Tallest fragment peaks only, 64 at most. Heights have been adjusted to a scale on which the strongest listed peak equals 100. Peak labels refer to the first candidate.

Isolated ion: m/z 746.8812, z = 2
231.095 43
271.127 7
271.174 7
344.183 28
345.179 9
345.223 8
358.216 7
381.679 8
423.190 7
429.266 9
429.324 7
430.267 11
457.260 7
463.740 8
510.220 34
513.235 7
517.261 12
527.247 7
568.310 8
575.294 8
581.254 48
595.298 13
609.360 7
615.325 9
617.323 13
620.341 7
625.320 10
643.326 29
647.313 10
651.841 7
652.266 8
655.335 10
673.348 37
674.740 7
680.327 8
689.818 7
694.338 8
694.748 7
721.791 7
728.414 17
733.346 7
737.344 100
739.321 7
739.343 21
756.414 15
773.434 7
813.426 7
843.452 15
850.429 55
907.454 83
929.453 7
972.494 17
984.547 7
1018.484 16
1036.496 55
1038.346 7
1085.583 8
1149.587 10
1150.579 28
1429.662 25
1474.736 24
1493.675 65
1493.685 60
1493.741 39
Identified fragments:
423.190 y3 +M[Oxidation]EK
510.220 y4 +S
581.254 y5 +A
680.327 y6 +V
737.344 y7 +G
850.429 y8 +I
907.454 y9 +G
1036.496 y10 +E
1149.587 y11 +L
575.294 y11++
231.095 b2 +TE
344.183 b3 +L
457.260 b4 +L
643.326 b6 +EG
756.414 b7 +I
813.426 b8 +G
517.261 y5-CH4SO
673.348 y7-CH4SO
843.452 y9-CH4SO
972.494 y10-CH4SO
1018.484 y10-H2O
1085.583 y11-CH4SO
625.320 b6-H2O
429.266 a4
728.414 a7
Peptide call: TELLEGIGVASM[Oxidation]EK [very strong]
PTMs: oxidation on M12 | Elemental formula: C63H109N15O24S | Calculated mass: 1491.7491 Da | Intensity explained: 57% | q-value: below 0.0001 | Precursor neutral mass: 1491.748 Da | Residues the ladder does not order: T1-E2, M12-K14

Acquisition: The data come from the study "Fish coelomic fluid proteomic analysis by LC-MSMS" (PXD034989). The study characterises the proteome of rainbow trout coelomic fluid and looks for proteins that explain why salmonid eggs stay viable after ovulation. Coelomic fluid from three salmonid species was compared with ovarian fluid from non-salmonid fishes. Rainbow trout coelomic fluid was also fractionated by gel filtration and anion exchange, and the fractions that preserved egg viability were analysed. Protein cleavage by trypsin. Tandem mass spectra were obtained on timsTOF Pro.